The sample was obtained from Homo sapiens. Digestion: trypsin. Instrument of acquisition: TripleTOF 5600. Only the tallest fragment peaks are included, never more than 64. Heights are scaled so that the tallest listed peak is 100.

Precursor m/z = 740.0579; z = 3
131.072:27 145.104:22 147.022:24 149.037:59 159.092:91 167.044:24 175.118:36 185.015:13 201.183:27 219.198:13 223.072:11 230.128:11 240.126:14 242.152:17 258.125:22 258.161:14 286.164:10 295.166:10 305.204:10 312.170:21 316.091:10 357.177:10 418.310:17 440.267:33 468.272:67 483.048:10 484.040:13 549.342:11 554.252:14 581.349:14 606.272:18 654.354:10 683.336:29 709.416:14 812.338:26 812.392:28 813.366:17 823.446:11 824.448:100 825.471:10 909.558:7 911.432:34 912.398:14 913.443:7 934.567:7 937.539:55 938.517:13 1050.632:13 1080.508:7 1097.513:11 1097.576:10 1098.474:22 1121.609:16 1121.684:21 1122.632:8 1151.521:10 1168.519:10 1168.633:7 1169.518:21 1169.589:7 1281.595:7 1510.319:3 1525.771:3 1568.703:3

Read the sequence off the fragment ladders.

The precursor ion (m/z 740.0579, charge 3+) has a neutral mass of 2217.152 Da.

y series read C-terminus first; origin at water plus a proton (19.018):
y1 175.118: +156.100 = R
y ion 911.432: +736.314 = an unresolved gap
y ion 1097.513: +186.081 = W
Delta mass, final y ion to intact peptide (MH+): 1120.65 = an unresolved gap

b ions: N-terminus first, starting mass one proton (1.007):
b1 468.272: +467.265 = Y with the terminal +304.21
b2 581.349: +113.077 = L/I
b3 709.416: +128.067 = Q
b4 824.448: +115.032 = D
b5 937.539: +113.091 = L/I
b6 1050.632: +113.093 = L/I

Between the cleavages of b 1050.632 and y 1097.513, by the precursor mass: 71.02 = A

From these steps alone: (+304.21)-YLQDLLAW<736.314>R. I and L are not distinguished.

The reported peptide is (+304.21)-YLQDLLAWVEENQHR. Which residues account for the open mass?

VEENQH accounts for the 736.314 gap (calc. 736.314).
Peptide mass: 2217.149 Da (calculated).

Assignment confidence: 0.99
Assignments:
- b4, 824.448
- imm W, 159.092
- b1, 468.272
- b5, 937.539
- y1, 175.118
- y7, 911.432
- b3, 709.416
- b2, 581.349
- b6, 1050.632
- y8, 1097.513
- LQD internal, 357.177
- y9-NH3, 1151.521